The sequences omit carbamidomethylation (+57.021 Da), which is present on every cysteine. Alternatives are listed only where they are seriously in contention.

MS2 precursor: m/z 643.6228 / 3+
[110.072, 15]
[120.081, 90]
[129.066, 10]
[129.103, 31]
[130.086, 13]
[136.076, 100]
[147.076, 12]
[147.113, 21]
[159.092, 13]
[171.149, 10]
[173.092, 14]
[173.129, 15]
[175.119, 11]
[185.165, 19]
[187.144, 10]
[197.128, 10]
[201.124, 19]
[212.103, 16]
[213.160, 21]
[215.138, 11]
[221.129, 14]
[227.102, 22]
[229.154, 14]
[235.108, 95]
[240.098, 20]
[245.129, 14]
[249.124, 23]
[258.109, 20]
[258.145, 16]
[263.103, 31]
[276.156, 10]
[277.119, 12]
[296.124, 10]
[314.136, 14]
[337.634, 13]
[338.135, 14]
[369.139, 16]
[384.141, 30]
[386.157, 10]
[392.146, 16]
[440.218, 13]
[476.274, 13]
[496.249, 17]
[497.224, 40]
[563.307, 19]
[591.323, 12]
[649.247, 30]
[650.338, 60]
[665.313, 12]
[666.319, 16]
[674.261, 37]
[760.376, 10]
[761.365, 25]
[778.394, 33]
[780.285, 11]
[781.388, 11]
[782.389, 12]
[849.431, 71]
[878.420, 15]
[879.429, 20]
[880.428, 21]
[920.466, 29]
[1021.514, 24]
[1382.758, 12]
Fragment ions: 120.08 (immonium F), 129.10 (y1-H2O), 130.09 (y1-NH3), 147.11 (y1), 173.09 (int TA), 173.13 (int SI-CO), 201.12 (int SI), 235.11 (a2), 240.10 (int EQ-H2O), 249.12 (int FE-CO), 258.11 (int EQ), 258.15 (y2-H2O), 263.10 (b2), 276.16 (y2), 277.12 (int FE), 392.15 (b3), 476.27 (y4), 563.31 (y5), 649.25 (b5), 650.34 (y6), 760.38 (y7-H2O), 761.37 (y7-NH3), 778.39 (y7), 780.29 (b6), 849.43 (y8), 920.47 (y9), 1021.51 (y10)
Matches:
1. DFEQEMQTAAQSSSIEK	high, 99%
PTMs: none; Formula: C79H125N21O33S; Calculated monoisotopic mass: 1927.8469 Da; Bonds covered: 13 of 16; Organism: Saccharomyces cerevisiae; Precursor neutral mass: 1927.847 Da; Cleavage: one end was not made by the enzyme

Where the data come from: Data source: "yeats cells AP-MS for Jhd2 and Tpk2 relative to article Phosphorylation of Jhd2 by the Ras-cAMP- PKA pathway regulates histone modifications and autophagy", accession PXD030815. Source organism: Saccharomyces cerevisiae. Sample conditions: material: affinity-purified protein complexes from cell lysate; medium: YPD rich medium; time: grown to OD600 1.0; extract: anti-FLAG or IgG bead affinity purification, on-bead trypsin digest. Peptides were generated by digestion with trypsin. Mass spectrometer Q Exactive HF, fragmentation HCD.